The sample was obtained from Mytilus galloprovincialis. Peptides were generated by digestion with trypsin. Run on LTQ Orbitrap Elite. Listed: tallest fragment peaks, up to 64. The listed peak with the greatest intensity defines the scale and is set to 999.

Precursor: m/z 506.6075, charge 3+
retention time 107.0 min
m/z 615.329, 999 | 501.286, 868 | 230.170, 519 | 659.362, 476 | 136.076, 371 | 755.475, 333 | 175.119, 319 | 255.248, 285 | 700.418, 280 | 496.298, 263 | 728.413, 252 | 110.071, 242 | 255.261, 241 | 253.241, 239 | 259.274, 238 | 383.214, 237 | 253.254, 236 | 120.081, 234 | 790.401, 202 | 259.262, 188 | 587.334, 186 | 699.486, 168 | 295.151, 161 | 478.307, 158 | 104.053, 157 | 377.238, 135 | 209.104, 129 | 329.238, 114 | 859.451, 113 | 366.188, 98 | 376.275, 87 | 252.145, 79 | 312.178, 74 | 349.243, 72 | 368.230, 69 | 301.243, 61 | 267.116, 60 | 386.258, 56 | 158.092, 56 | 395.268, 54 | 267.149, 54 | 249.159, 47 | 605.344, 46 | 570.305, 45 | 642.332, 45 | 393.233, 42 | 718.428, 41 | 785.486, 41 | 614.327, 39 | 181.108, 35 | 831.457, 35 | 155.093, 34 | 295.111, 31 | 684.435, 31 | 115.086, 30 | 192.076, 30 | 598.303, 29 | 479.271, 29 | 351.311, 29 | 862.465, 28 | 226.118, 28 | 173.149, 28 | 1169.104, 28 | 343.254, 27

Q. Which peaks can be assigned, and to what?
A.
immonium M 104.05
immonium H 110.07
immonium Y 136.08
y(1)-NH3 158.09
y(1) 175.12
internal-AH-CO 181.11
internal-AH 209.10
cleaved tag 230.17
internal-MY-CO 267.12
internal-MY 295.11
y(2)-NH3 295.15
a(1) 301.24
y(2) 312.18
b(1) 329.24
y(3)-NH3 366.19
y(3) 383.21
b(2) 386.26
y(4)-NH3 479.27
y(4) 496.30
b(3) 501.29
a(4) 587.33
b(4)-NH3 598.30
b(4) 615.33
y(5)-NH3 642.33
y(5) 659.36
a(5) 700.42
b(5) 728.41
y(6) 790.40
a(6) 831.46
b(6) 859.45

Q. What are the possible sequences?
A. (tmt)-VGDNLMYLAHR
Confidence: almost certain